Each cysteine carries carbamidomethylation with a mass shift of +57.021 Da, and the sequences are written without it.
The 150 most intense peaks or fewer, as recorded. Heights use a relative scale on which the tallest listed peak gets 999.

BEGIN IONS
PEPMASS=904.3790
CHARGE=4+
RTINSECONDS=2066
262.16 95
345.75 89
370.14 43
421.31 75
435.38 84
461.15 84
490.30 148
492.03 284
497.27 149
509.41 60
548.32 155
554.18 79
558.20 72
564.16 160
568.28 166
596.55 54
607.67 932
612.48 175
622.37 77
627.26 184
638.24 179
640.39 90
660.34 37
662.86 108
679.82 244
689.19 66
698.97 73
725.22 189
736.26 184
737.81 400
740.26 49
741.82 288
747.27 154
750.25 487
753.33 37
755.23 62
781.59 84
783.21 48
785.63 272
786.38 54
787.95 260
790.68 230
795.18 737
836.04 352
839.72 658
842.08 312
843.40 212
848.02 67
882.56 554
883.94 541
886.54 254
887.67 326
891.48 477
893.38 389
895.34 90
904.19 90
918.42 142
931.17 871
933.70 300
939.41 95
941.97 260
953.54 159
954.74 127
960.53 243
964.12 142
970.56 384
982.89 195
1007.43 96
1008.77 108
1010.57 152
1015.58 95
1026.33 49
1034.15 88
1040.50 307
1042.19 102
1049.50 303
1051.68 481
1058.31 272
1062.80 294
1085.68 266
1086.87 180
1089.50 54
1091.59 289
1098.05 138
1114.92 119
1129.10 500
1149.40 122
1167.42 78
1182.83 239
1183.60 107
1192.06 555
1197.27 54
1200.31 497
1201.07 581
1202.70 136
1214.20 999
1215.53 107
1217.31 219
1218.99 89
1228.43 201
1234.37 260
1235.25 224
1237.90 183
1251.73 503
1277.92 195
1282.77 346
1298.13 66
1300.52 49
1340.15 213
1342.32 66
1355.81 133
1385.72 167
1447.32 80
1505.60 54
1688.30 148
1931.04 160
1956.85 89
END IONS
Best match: NM(+15.99)LSYDFDLVGSDQSDPNTNSTNLFSDDTDDR 0.90
Formula: C148H220N40O64S
Calculated mass: 3613.4911 Da
Precursor mass error: -1.2 ppm
Intensity explained: 14%
Cleavages seen: 10 of 31
Observed mass: 3613.487 Da
Order not fixed by the main ion series: N1-M2, L3-D6, D8-V10, G11-S12, D13-Q14, D16-N20, S21-L24, F25-S26, D27-R32
Annotated peaks: 262.16 b2, 736.26 y6, 740.26 b6, 887.67 b7, 953.54 y8-NH3, 964.12 y17²⁺, 970.56 y8, 1007.43 y18²⁺, 1049.50 b19-H2O²⁺, 1062.80 y19-H2O²⁺, 1129.10 y20²⁺, 1201.07 y22²⁺, 1298.13 y24-H2O²⁺, 1355.81 y25-H2O²⁺, 1385.72 y12

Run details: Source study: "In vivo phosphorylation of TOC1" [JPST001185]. The sample derives from Arabidopsis thaliana. Experimental condition: material: leaf; extract: anti-Myc immunoprecipitate, SDS-PAGE gel band. Proteins were proteolysed with trypsin. Spectra were acquired by CID fragmentation; the instrument was LTQ Orbitrap. Low-resolution MS/MS; allow 0.5 m/z on fragment masses.